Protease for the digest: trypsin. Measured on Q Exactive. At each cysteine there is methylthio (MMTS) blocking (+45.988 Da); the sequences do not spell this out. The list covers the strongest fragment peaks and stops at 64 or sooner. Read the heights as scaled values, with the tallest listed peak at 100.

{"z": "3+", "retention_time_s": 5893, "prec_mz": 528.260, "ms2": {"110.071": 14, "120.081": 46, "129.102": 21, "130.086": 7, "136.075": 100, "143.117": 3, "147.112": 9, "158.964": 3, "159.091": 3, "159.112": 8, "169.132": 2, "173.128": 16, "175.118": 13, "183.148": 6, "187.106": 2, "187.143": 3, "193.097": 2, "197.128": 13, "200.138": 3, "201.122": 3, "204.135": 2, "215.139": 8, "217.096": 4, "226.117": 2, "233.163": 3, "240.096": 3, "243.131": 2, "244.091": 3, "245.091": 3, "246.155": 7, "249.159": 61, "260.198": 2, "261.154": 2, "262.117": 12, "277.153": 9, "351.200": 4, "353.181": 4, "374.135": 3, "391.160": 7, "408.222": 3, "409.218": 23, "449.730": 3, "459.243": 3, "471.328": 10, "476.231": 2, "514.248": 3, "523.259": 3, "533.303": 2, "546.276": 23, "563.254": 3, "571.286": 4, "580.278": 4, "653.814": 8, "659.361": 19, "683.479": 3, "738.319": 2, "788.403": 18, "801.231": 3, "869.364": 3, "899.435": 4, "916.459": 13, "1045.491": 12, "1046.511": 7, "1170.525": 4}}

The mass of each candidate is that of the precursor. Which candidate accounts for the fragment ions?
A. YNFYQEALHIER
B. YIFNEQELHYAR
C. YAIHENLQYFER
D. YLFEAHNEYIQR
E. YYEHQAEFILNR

Option B: YIFNEQELHYAR. Series b and y, matched ions: 1 for A, 12 for B, 3 for C, 4 for D and 1 for E.

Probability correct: 99%
Peaks accounted for: 110.071: immonium H; 120.081: immonium F; 136.075: immonium Y; 175.118: y1; 215.139: int EL-CO; 243.131: int EL; 244.091: int NE; 246.155: y2; 249.159: a2; 262.117: int FN; 277.153: b2; 391.160: int FNE; 409.218: y3; 449.730: y7-H2O 2+; 514.248: y8-H2O 2+; 523.259: y8 2+; 546.276: y4; 580.278: y9 2+; 653.814: y10 2+; 659.361: y5; 788.403: y6; 899.435: y7-NH3; 916.459: y7; 1045.491: y8